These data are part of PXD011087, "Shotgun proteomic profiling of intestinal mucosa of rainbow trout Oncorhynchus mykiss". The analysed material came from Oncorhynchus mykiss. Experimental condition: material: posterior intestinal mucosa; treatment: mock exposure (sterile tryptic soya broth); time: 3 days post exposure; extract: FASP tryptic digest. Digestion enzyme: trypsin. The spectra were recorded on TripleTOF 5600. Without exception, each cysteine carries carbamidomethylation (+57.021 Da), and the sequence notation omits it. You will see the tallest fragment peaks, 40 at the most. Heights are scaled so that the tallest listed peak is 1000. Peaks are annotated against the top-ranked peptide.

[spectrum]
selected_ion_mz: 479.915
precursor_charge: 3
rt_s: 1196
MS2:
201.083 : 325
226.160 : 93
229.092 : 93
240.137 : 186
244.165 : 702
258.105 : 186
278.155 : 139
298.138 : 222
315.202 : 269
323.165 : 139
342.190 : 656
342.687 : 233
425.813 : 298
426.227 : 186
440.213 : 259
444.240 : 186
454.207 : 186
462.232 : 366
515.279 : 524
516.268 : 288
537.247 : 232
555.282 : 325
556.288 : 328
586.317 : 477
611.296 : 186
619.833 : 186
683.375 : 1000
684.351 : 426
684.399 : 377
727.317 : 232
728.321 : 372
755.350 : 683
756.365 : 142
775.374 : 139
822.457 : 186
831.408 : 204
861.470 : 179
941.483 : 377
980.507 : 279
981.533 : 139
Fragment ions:
| m/z | ion |
|---|---|
| 244.17 | y2 +PK |
| 315.20 | y3 +A |
| 444.24 | y4 +E |
| 515.28 | y5 +A |
| 586.32 | y6 +A |
| 683.38 | y7 +P |
| 342.19 | y7++ |
| 980.51 | y10 +PAE |
| 201.08 | b2 +AE |
| 555.28 | b5 +EKP |
| 755.35 | b7 +AE |
| 462.23 | b9++ +PA |
| 426.23 | y4-H2O |
| 440.21 | b4-H2O |
| 298.14 | int(PAE) |
Peptide matches:
1) AEEKPAEPAAEAPK	0.90
Modified residues: none | Chemical formula: C62H100N16O23 | Theoretical neutral mass: 1436.7147 Da | Explained intensity: 54% | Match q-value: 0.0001 | Neutral mass: 1436.723 Da | Residues whose order the peaks leave open: A1-E2, E3-K4, A6-E7, P13-K14